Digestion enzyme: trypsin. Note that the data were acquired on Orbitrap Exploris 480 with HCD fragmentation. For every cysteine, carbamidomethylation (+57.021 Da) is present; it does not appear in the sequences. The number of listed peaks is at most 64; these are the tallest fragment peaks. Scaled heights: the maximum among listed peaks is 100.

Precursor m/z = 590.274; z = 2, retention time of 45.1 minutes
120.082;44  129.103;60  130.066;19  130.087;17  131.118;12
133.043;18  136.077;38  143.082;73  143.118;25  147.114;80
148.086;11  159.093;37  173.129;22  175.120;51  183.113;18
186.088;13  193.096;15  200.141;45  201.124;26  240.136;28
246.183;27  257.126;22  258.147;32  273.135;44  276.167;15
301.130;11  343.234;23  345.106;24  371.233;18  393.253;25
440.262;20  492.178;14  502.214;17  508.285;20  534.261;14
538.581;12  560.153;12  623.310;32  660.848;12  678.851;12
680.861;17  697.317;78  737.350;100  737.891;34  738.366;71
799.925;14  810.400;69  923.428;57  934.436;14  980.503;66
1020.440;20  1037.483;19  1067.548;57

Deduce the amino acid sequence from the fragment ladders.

The 2+ precursor ion, m/z 590.274, has neutral mass 1178.533 Da.

Take water plus a proton (19.018) as the start and read the y series from the C-terminus:
y1 147.114: +128.096 = K
y2 246.183: +99.069 = V
y3 393.253: +147.070 = F
y4 508.285: +115.032 = D
y5 623.310: +115.025 = D
y6 737.350: +114.040 = N
y7 923.428: +186.078 = W
y8 1037.483: +114.055 = N
Beyond the last y ion, up to the whole peptide (MH+): 142.06 = possibly A + A

b ladder from the N-terminus, baseline proton = 1.007:
b2 143.082: +142.075 = possibly A + A
b3 257.126: +114.044 = N

Combined: {142.075}NWNDDFVK. These steps give only the mass of each gap.

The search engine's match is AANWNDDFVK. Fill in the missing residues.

142.075 Da is AA, whose residues add up to 142.074.
Calculated mass 1178.536 Da; observed 1178.533 Da.

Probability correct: 0.99
Fragment annotation: 737.350: y6, 147.114: y1, 143.082: b2, 129.103: y1-H2O, 923.428: y7, 120.082: Imm-F, 159.093: Imm-W, 623.310: y5, 246.183: y2, 393.253: y3, 345.106: internal-NDD, 257.126: b3, 1020.440: y8-NH3, 508.285: y4, 1037.483: y8, 130.087: y1-NH3, 492.178: internal-NDDF
Probably co-isolated: ISGLIYEETR/2 at m/z 590.81, with 175.120: y1, 201.124: b2, 258.147: b3, 276.167: y2, 371.233: b4, 697.317: y5, 810.400: y6, 1067.548: y9